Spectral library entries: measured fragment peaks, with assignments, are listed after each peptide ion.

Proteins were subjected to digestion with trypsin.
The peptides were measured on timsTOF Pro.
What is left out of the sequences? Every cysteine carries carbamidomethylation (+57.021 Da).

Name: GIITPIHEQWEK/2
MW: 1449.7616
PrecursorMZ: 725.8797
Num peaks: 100
215.13 12
259.15 12
267.11 10
284.19 7 b3
293.19 9
334.70 11
340.22 10
356.25 15
372.16 21
377.16 11
381.19 8
385.25 16 b4
391.16 10
396.69 13
414.27 9
432.72 15
462.23 23 y3
464.28 24 b5-18
477.24 12
483.65 17
484.26 11
486.21 8
491.23 13
496.28 14
499.23 10
500.06 8
517.76 13
523.24 8
533.76 24 y8^2+
536.24 15
555.16 8
558.26 14
568.28 12
575.79 12 y9-17^2+
584.29 54 y9^2+
585.78 13
587.03 11
589.27 14
590.28 18 y4
600.29 12
604.86 8
618.84 17
619.30 22
630.29 14
631.83 16 y10-18^2+
632.28 11
640.82 18
640.84 20 y10^2+
646.37 7
666.56 12
673.36 8
697.38 10 y11^2+
701.32 9 y5-18
706.33 11
706.37 8
707.35 9
709.34 8
709.86 13
716.88 10 p-18^2+
717.87 21
719.32 14 y5
720.34 8
721.33 18
722.89 9
727.79 13
727.96 11
730.90 8
732.42 10 b7
733.44 8
735.44 10
736.28 9
741.35 9
743.36 9
791.38 8 internal PIHEQW
838.38 13 y6-18
856.39 31 y6
861.48 11 b8
885.46 14
939.45 9
947.47 11
969.48 11 y7
989.51 8
989.53 8 b9
993.53 9
995.44 8
1022.45 10
1029.55 8
1043.58 9
1066.52 100 y8
1067.50 21
1068.53 15
1069.33 9
1070.04 11
1070.52 11
1115.63 11
1137.56 9
1167.55 8
1167.57 15 y9
1190.51 12
1304.65 10 b11
Est. probability: 0.99